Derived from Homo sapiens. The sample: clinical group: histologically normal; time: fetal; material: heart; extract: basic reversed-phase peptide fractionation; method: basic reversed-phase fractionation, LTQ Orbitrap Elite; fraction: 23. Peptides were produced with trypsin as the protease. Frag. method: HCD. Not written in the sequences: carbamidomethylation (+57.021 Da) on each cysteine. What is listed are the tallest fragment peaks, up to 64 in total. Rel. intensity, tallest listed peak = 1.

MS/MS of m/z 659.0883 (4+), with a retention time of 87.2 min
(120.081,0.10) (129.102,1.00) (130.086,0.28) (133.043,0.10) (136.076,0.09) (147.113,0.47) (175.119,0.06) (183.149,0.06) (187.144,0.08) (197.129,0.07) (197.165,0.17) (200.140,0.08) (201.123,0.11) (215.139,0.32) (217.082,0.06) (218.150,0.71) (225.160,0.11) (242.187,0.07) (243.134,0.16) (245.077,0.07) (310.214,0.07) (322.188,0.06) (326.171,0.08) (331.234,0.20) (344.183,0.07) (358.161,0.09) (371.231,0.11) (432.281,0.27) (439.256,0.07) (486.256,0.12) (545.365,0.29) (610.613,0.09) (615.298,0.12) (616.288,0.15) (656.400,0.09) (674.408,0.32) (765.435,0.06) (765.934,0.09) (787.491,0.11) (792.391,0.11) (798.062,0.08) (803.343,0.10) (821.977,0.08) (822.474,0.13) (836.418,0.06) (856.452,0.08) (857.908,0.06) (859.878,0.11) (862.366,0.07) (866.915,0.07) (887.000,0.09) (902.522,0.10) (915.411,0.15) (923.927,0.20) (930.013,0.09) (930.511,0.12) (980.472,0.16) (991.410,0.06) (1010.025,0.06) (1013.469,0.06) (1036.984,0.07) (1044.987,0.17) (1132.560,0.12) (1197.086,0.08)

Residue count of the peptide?
Peptide length = 22 residues.

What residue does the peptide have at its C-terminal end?
K, that is, lysine.

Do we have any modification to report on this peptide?
Nope.

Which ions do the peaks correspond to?
129.102 = y1-H2O, 218.150 = y2, 147.113 = y1, 674.408 = y6, 215.139 = internal LT, 545.365 = y5, 130.086 = y1-NH3, 432.281 = y4, 923.927 = b15^2+, 331.234 = y3, 1044.987 = b17^2+, 243.134 = internal LE, 980.472 = b16^2+, 915.411 = b15-NH3^2+, 616.288 = b15^3+, 822.474 = y14^2+ iso1, 486.256 = b4, 930.511 = y16^2+ iso1, 615.298 = b5, 371.231 = b3, 787.491 = y7, 201.123 = y2-NH3, 225.160 = b2-NH3, 133.043 = immonium C(cam), 902.522 = y8, 358.161 = internal LED, 765.934 = y13^2+ iso1, 656.400 = y6-H2O, 930.013 = y16^2+, 821.977 = y14^2+, 187.144 = internal LT-CO, 200.140 = y2-H2O, 798.062 = y20^3+, 326.171 = internal ELT-H2O, 242.187 = b2, 197.129 = internal LT-H2O, 862.366 = b7, 344.183 = internal ELT, 245.077 = internal ED, 217.082 = internal SE, 765.435 = y13^2+, 1010.025 = y17^2+, 991.410 = b8, 857.908 = b14-NH3^2+

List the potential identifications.
KLEDECSELKRDIDDLELTLAK 99%

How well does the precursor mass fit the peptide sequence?
That is an error of -0.9 ppm, since the calculated m/z is 659.0889.

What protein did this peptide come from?
Myosin-7 (MYH7, P12883), residues 942 to 963.

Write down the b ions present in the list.
b2, b3, b4, b5, b7, b8, b15, b16 and b17.

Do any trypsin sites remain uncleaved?
3 missed, following K1, K10 and R11.